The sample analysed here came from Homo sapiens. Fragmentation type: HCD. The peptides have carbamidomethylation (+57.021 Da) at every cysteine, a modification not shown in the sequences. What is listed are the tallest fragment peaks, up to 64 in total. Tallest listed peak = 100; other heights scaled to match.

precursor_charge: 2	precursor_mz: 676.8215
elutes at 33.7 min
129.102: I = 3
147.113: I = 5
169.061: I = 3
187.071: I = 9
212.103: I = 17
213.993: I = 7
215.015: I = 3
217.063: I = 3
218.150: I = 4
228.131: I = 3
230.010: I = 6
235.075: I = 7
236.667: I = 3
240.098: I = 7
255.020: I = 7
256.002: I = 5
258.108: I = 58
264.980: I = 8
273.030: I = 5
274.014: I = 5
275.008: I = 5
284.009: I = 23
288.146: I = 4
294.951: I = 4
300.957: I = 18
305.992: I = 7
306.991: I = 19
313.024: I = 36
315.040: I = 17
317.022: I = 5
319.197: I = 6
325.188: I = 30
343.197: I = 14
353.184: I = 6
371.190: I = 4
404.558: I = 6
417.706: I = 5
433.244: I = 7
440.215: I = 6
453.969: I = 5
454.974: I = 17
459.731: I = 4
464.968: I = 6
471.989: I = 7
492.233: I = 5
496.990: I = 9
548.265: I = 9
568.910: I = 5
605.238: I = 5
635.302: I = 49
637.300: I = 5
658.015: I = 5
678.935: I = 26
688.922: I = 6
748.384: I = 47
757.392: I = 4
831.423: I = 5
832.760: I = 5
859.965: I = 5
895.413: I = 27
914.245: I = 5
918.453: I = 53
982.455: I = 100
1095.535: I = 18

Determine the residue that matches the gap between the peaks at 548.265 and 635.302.
The gap equals 87.037 and corresponds to serine (S), which has a residue mass of 87.032.

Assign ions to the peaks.
y9 982.455
b3 258.108
y9-CH4SO 918.453
y6 635.302
y7 748.384
y8 895.413
y10 1095.535
a4 343.197
b2 187.071
y5 548.265
y4 433.244
internal-SM[Oxidation] 235.075
b3-H2O 240.098
y3 319.197
b5-H2O 440.215
b4-H2O 353.184
y1 147.113
y8-CH4SO 831.423
y2 218.150
b4 371.190
y1-H2O 129.102
b2-H2O 169.061
internal-SM[Oxidation]-H2O 217.063

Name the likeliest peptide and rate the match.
{"EGAISM[Oxidation]LSDNTAK": "99%"}

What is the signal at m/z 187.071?
The peak at m/z 187.071 is assigned to b2, which represents the first 2 residues (EG), charge 1+.